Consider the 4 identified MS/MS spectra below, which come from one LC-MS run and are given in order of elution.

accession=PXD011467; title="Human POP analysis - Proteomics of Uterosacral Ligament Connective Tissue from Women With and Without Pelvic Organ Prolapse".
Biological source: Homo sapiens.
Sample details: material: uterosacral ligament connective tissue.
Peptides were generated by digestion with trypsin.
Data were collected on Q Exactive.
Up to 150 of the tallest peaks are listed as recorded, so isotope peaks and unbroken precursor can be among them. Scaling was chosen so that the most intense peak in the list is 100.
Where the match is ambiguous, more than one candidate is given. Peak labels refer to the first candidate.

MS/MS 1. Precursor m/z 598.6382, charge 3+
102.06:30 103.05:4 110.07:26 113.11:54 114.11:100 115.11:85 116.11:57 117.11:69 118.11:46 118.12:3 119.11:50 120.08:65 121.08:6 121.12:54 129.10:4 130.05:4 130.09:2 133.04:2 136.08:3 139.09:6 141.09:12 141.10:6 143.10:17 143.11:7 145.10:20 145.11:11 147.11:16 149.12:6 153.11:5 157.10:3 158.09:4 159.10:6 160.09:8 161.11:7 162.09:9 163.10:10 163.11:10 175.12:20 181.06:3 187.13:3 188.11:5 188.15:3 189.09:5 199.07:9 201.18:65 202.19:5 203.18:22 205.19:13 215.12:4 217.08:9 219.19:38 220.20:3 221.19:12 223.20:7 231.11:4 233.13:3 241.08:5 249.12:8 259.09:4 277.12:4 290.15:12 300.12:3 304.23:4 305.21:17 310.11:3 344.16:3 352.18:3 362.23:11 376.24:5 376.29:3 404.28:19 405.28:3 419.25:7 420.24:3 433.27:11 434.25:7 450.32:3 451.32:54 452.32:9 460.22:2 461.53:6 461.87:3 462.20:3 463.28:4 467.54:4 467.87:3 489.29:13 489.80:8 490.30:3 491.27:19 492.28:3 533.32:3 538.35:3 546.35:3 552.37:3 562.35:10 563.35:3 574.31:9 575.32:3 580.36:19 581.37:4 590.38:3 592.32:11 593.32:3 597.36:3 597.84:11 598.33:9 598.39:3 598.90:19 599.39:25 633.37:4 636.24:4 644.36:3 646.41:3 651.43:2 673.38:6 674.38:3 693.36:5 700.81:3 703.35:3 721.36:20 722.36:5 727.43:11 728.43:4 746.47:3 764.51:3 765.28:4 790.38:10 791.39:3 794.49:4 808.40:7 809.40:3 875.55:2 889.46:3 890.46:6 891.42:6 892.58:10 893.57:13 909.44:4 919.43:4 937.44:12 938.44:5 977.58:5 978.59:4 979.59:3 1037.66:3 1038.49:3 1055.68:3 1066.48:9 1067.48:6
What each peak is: 102.06 immonium E, 113.11 reporter ion, 114.11 reporter ion, 115.11 reporter ion, 116.11 reporter ion, 117.11 reporter ion, 118.11 reporter ion, 118.12 reporter ion, 119.11 reporter ion, 121.12 reporter ion, 305.21 whole tag, 362.23 b1, 451.32 y1, 452.32 y1 M+1, 463.28 a2, 491.27 b2, 492.28 b2 M+1, 562.35 y2-H2O, 563.35 y2-H2O M+1, 574.31 b3-H2O, 580.36 y2, 581.37 y2 M+1, 592.32 b3, 593.32 b3 M+1, 693.36 a4, 703.35 b4-H2O, 721.36 b4, 722.36 b4 M+1, 727.43 y3, 728.43 y3 M+1, 790.38 b5-H2O, 791.39 b5-H2O M+1, 808.40 b5, 809.40 b5 M+1, 909.44 a6, 919.43 b6-H2O, 937.44 b6, 938.44 b6 M+1, 1038.49 a7, 1066.48 b7, 1067.48 b7 M+1
Interpretation: [iTRAQ8plex]-GETESEEFEK[iTRAQ8plex] isolated at M+1 (confidence 99%)
Modifications: an iTRAQ 8-plex tag on the N-terminus and an iTRAQ 8-plex tag on K10
Molecular formula: C63[13C]14H121N17[15N]2O29
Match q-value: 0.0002
Protein: Caldesmon (CALD1, Q05682)
Position in protein: 544-553

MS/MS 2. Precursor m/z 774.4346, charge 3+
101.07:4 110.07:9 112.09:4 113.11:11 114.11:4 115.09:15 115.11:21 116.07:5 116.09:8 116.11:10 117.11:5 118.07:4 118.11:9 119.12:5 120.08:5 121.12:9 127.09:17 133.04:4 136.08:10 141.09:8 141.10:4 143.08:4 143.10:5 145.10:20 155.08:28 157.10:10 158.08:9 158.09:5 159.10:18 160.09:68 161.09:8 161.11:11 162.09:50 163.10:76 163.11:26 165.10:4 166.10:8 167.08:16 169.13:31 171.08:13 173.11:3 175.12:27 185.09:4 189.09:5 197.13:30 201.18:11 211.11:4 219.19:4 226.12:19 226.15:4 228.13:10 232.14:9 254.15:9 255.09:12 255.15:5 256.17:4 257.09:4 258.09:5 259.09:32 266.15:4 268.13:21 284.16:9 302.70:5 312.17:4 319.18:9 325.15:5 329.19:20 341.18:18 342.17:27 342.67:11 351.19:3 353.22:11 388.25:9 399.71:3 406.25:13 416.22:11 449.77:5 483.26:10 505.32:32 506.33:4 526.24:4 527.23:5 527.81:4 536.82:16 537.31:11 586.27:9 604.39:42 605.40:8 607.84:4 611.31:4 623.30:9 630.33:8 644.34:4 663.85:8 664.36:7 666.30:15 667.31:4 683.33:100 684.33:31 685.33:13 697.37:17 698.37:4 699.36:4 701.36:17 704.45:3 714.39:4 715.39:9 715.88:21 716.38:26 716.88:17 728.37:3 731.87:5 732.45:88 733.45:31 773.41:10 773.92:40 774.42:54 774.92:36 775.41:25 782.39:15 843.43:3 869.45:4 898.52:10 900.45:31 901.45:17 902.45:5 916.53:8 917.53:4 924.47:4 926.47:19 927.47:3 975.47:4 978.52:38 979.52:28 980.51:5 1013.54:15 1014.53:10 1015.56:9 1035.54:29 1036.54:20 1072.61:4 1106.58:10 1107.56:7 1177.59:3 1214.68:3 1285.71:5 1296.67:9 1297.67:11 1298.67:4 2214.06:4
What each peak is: 101.07 immonium Q, 112.09 immonium R-NH3, 113.11 reporter ion, 114.11 reporter ion, 115.11 reporter ion, 116.11 reporter ion, 117.11 reporter ion, 118.11 reporter ion, 119.12 reporter ion, 121.12 reporter ion, 133.04 immonium C(cam), 158.09 y1-NH3, 165.10 y3^2, 175.12 y1, 226.12 internal AGP, 228.13 internal VGA, 232.14 y2, 254.15 internal GPV, 266.15 internal PSV-H2O, 284.16 internal PSV, 312.17 y3-NH3, 329.19 y3, 341.18 internal PSVG, 342.17 y6^2, 342.67 y6^2 M+1, 353.22 internal GPVV, 406.25 b1, 483.26 internal PSVGAA, 505.32 b2, 506.33 b2 M+1, 586.27 y5, 604.39 b3, 605.40 b3 M+1, 666.30 y6-NH3, 683.33 y6, 684.33 y6 M+1, 685.33 y6 M+2, 704.45 a4, 732.45 b4, 733.45 b4 M+1, 782.39 y7, 898.52 b6-H2O, 916.53 b6, 917.53 b6 M+1, 978.52 y9, 979.52 y9 M+1, 980.51 y9 M+2, 1035.54 y10, 1036.54 y10 M+1, 1072.61 b8, 1106.58 y11, 1214.68 b10, 1285.71 b11
Interpretation: [iTRAQ8plex]-TVVQPSVGAAAGPVVPPC[Carbamidomethyl]PGR isolated at M+1 (confidence 99%)
Modifications: an iTRAQ 8-plex tag on the N-terminus and carbamidomethylation on C18
Molecular formula: C95[13C]7H170N29[15N]O29S
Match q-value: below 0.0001
Protein: Alpha-2-HS-glycoprotein (AHSG, P02765)
Position in protein: 341-361

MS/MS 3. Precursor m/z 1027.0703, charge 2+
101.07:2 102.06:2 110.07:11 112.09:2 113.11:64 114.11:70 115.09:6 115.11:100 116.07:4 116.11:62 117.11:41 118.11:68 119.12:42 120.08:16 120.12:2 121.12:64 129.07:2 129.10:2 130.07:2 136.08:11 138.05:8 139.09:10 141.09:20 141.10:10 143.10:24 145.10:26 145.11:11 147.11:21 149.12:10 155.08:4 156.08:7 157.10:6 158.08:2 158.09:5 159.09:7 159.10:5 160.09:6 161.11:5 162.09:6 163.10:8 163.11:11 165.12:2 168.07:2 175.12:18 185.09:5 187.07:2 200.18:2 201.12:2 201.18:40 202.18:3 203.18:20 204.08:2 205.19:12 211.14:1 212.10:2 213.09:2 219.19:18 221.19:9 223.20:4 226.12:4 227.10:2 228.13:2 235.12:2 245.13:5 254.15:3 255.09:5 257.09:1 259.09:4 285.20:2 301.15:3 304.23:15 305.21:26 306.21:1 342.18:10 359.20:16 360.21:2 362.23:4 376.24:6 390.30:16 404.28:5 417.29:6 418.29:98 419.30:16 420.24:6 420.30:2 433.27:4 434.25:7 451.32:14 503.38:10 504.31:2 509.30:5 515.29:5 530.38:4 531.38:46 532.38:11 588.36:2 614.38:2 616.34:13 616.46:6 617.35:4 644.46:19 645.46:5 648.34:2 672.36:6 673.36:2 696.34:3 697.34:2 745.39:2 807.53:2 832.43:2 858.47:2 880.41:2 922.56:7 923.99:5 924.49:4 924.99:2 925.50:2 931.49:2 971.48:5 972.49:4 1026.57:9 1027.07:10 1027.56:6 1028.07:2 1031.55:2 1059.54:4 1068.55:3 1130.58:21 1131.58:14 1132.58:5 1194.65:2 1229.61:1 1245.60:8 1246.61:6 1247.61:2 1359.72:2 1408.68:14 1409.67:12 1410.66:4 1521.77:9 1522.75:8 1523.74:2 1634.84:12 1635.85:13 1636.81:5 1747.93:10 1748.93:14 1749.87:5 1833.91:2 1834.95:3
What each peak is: 102.06 immonium E, 112.09 immonium R-NH3, 113.11 reporter ion, 114.11 reporter ion, 115.11 reporter ion, 116.11 reporter ion, 117.11 reporter ion, 118.11 reporter ion, 119.12 reporter ion, 120.12 reporter ion, 121.12 reporter ion, 129.10 internal GV-CO, 136.08 immonium Y, 157.10 internal GV, 158.09 y1-NH3, 175.12 y1, 185.09 internal PS, 187.07 internal DA, 228.13 internal NL, 245.13 y2-NH3, 254.15 internal GVP, 342.18 y3-NH3, 359.20 y3, 360.21 y3 M+1, 390.30 a1, 418.29 b1, 419.30 b1 M+1, 420.30 b1 M+2, 503.38 a2, 515.29 y5, 531.38 b2, 532.38 b2 M+1, 616.34 y6, 616.46 a3, 617.35 y6 M+1, 644.46 b3, 645.46 b3 M+1, 696.34 y13-NH3^2, 745.39 y7, 807.53 b4, 858.47 y8, 922.56 b5, 972.49 y9, 1026.57 prec^2, 1027.07 prec^2 M+1, 1059.54 y10, 1130.58 y11, 1131.58 y11 M+1, 1132.58 y11 M+2, 1194.65 b8, 1245.60 y12, 1246.61 y12 M+1, 1247.61 y12 M+2, 1408.68 y13, 1409.67 y13 M+1, 1521.77 y14, 1634.84 y15, 1635.85 y15 M+1
Interpretation: [iTRAQ8plex]-LLIYDASNLETGVPSR isolated at M+1 (confidence 99%)
Modifications: an iTRAQ 8-plex tag on the N-terminus
Molecular formula: C84[13C]7H150N23[15N]O29
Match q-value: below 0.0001
Protein: Immunoglobulin kappa variable 1-33 (IGKV1-33, P01594)
Position in protein: 68-83

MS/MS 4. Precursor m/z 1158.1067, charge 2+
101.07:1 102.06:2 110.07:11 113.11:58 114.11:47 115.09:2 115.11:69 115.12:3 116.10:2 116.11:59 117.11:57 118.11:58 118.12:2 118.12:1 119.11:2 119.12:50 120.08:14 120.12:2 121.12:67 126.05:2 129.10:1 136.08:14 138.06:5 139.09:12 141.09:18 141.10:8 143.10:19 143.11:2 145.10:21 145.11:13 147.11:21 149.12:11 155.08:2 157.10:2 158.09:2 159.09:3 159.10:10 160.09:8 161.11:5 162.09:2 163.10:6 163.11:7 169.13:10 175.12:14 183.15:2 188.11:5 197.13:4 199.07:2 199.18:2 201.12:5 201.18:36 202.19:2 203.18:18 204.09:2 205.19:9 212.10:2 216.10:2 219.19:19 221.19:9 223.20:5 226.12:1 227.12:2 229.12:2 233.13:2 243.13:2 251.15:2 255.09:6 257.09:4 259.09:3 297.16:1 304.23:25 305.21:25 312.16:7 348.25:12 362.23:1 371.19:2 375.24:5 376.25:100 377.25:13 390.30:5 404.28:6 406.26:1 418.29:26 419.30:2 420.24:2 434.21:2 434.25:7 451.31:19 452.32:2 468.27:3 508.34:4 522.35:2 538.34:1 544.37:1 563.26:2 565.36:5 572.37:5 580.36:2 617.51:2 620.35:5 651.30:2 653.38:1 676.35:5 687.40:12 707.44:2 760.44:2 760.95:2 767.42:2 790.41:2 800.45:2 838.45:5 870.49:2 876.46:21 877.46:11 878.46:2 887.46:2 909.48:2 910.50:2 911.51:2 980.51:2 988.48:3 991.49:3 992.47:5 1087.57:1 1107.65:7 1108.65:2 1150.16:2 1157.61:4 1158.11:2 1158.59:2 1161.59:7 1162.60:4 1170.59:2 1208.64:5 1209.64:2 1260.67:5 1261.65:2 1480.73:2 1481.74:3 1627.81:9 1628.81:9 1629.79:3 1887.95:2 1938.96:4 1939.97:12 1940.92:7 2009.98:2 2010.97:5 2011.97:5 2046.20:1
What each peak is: 101.07 immonium Q, 102.06 immonium E, 113.11 reporter ion, 114.11 reporter ion, 115.11 reporter ion, 115.12 reporter ion, 116.10 reporter ion, 116.11 reporter ion, 117.11 reporter ion, 118.11 reporter ion, 118.12 reporter ion, 119.11 reporter ion, 119.12 reporter ion, 120.12 reporter ion, 121.12 reporter ion, 136.08 immonium Y, 158.09 y1-NH3, 175.12 y1, 312.16 internal PVD, 348.25 a1, 371.19 internal LEQ, 376.25 b1, 377.25 b1 M+1, 544.37 a3, 563.26 y4, 572.37 b3, 676.35 y5, 687.40 b4, 876.46 y7, 877.46 y7 M+1, 878.46 y7 M+2, 991.49 y8, 1157.61 prec^2, 1158.11 prec^2 M+1, 1161.59 y10, 1162.60 y10 M+1, 1260.67 y11, 1480.73 y13, 1481.74 y13 M+1, 1627.81 y14, 1628.81 y14 M+1, 1938.96 y17, 1939.97 y17 M+1
Interpretation: [iTRAQ8plex]-APVDFGYVGIDSILEQMR isolated at M+1 (confidence 99%)
Modifications: an iTRAQ 8-plex tag on the N-terminus
Molecular formula: C97[13C]7H164N25[15N]O31S
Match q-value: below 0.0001
Protein: Septin-9 (SEPTIN9, Q9UHD8)
Position in protein: 272-289